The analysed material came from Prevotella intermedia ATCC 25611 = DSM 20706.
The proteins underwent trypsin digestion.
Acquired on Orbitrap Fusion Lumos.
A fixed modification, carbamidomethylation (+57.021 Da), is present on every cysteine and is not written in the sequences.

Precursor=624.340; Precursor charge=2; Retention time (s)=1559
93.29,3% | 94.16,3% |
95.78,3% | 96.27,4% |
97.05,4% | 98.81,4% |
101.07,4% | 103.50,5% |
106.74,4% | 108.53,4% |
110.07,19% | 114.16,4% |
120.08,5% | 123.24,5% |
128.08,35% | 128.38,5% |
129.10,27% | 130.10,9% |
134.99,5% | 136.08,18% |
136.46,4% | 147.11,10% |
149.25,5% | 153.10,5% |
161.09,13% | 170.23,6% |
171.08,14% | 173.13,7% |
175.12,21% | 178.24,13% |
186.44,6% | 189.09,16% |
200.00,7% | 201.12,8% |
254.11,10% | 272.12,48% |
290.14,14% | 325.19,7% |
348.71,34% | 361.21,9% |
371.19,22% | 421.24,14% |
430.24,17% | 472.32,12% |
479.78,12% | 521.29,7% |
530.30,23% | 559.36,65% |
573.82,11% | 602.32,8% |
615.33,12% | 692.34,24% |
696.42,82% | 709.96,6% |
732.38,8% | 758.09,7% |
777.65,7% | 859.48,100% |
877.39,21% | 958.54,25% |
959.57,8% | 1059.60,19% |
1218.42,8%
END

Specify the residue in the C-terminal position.
Arginine, i.e. R.

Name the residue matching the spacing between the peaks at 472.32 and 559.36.
Difference 87.04, in line with serine (S) (residue mass 87.03).

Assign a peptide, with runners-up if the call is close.
TSTVYHSAILR (secure, 99%)

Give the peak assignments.
y1 = 175.12; y4 = 472.32; y5 = 559.36; y6 = 696.42; y6^2 = 348.71; y7 = 859.48; y7^2 = 430.24; y8 = 958.54; y8^2 = 479.78; y9 = 1059.60; y9^2 = 530.30; y10^2 = 573.82; b2 = 189.09; b3 = 290.14; y7-18^2 = 421.24; y9-18^2 = 521.29; b2-18 = 171.08; b3-18 = 272.12; b4-18 = 371.19; a2 = 161.09; precursor-18^2 = 615.33; TV-28 internal = 173.13; TV internal = 201.12; H immonium = 110.07; Y immonium = 136.08